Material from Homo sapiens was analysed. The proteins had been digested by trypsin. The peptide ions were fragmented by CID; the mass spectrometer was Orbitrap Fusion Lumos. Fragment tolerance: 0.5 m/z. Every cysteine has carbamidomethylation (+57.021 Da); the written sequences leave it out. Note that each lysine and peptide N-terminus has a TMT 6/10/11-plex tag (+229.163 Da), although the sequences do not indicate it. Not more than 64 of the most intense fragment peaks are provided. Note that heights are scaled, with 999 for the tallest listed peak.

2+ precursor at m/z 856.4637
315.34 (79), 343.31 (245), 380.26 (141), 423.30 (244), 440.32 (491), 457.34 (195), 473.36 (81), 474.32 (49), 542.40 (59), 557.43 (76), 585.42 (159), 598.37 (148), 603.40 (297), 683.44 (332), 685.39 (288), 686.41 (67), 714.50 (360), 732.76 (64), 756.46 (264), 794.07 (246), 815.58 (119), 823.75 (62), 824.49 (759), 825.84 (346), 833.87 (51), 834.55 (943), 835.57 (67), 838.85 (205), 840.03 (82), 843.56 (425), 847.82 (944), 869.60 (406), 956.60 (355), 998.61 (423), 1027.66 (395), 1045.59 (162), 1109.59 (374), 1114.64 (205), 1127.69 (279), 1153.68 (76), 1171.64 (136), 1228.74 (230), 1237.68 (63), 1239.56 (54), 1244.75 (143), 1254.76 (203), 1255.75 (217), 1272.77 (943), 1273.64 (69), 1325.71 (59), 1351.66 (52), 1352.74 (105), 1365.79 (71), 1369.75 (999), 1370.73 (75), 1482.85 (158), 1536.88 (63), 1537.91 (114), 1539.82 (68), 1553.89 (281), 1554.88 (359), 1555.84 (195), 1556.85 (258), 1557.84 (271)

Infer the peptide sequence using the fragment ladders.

The precursor has m/z 856.4637 and charge 2+, which gives a neutral mass of 1710.913 Da.

y ladder, starting at 19.018 for water plus a proton, read from the C-terminus:
y 440.32: +421.30 = a gap (residues unknown)
y 598.37: +158.05 = a gap that may be A + S, or G + T (this step gives no order)
y 685.39: +87.02 = S
y 756.46: +71.07 = A
y 869.60: +113.14 = L/I
y 998.61: +129.01 = E
y 1127.69: +129.08 = E
y 1255.75: +128.06 = Q
y 1369.75: +114.00 = N
From the last y ion to the intact peptide (MH+): 342.17 = L/I with the terminal +229.16

b series, read from the N-terminus, starting from a proton (1.007):
b2 457.34: +456.33 = a gap that may be A + R, or L/I + N, or Q + V, after taking off the terminal +229.16 (this step gives no order)
b3 585.42: +128.08 = Q
b4 714.50: +129.08 = E
b5 843.56: +129.06 = E
b6 956.60: +113.04 = L/I
b7 1027.66: +71.06 = A
b8 1114.64: +86.98 = S
b9 1171.64: +57.00 = G
b10 1272.77: +101.13 = T
b 1537.91: +265.14 = a gap that may be H + Q (this step gives no order)
Remainder from the last b ion to MH+ minus water: 156.00 = R

Reading, N- to C-terminus: LNQEELASGT[gap 265.14]R (unresolved stretches are given as masses). I and L are not distinguished.

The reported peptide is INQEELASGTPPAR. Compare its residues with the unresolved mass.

Gap 265.14 -> PPA (265.143)
The whole peptide comes to 1710.910 Da, against 1710.913 measured.

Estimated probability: 99%
Fragment matches:
a1 315.34
y3 or b1 343.31
y4-NH3 423.30
y4 440.32
b2 457.34
a3 557.43
b3 585.42
y6 598.37
y7 685.39
b4 714.50
y8 756.46
a5 815.58
b5 843.56
p-H2O 2+ 847.82
y9 869.60
b6 956.60
y10 998.61
b7 1027.66
b8 1114.64
y11 1127.69
b9-H2O 1153.68
b9 1171.64
y12-H2O 1237.68
a10 1244.75
b10-H2O 1254.76
y12 1255.75
b10 1272.77
b10 iso1 1273.64
b11-NH3 or y13-NH3 1352.74
y13 1369.75
y13 iso1 1370.73
b13 1537.91